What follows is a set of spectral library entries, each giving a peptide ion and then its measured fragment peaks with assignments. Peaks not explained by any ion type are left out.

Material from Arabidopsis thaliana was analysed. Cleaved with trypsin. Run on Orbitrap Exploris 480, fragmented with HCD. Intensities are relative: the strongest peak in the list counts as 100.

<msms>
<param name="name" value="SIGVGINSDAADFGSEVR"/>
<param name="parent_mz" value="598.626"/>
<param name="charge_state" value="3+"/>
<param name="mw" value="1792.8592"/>
<m_z>120.081 173.129 201.124 258.145 274.188 396.225 490.264 527.321 547.284 694.352 809.382 880.419 951.457 1066.488</m_z>
<height>97 64 18 21 20 9 21 10 100 62 54 31 24 16</height>
<label>"immonium F" "a2" "b2" "b3" "y2" "b5-H2O" "y4" "b6" "y5" "y6" "y7" "y8" "y9" "y10"</label>
</msms>
Reliability: near certain